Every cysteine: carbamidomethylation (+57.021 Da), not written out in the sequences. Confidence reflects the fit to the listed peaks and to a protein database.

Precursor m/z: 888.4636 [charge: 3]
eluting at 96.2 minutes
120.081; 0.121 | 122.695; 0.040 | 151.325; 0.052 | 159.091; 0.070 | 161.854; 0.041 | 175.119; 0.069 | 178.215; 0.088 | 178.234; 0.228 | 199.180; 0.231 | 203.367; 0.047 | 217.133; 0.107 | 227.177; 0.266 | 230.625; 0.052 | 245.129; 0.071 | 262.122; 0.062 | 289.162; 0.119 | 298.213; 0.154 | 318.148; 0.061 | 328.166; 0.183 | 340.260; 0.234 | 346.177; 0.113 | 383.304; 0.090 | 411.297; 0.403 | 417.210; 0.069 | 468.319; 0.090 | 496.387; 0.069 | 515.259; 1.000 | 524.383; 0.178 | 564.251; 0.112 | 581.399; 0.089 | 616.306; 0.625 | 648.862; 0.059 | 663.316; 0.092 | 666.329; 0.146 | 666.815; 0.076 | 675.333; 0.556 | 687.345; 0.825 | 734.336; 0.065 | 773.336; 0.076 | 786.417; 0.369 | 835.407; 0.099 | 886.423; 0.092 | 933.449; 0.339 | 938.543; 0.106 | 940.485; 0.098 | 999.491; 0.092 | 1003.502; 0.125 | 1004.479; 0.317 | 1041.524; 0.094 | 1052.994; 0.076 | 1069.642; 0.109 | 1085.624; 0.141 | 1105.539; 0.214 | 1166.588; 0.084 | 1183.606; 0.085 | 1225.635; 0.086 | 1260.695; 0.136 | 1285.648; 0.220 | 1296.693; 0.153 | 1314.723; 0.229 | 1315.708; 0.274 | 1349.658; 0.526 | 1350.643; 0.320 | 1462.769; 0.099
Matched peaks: 120.08 = F immonium, 159.09 = W immonium, 175.12 = y1, 199.18 = a2, 217.13 = int(PF-CO), 227.18 = b2, 245.13 = int(PF), 289.16 = y2, 298.21 = int(LLA), 318.15 = int(AM(+15.99)V), 328.17 = int(PFT-H2O), 340.26 = b3, 346.18 = int(PFT), 383.30 = a4, 411.30 = b4, 496.39 = a5, 515.26 = y4, 524.38 = b5, 564.25 = int(PFTAM(+15.99)), 581.40 = b6, 616.31 = y5, 663.32 = int(PFTAM(+15.99)V), 666.33 = y12-H2O^2, 666.82 = y12-NH3^2, 675.33 = y12^2, 687.35 = y6, 786.42 = y7, 933.45 = y8, 938.54 = b9, 940.49 = y9-CH4SO, 1004.48 = y9, 1085.62 = b10, 1105.54 = y10, 1314.72 = b13, 1349.66 = y12
Best candidate: ILLAIGGWNFGTAPFTAM(+15.99)VATPENR
Match confidence: 99%
Modifications: oxidation on M18; Molecular formula: C122H187N31O34S; Calculated mass: 2662.3577 Da; Order not shown by the fragments: G7-N9, G11-A13, P14-F15, P22-E23

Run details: Protease used: trypsin. Peptides were fragmented with HCD and the spectra were recorded on Orbitrap Fusion Lumos.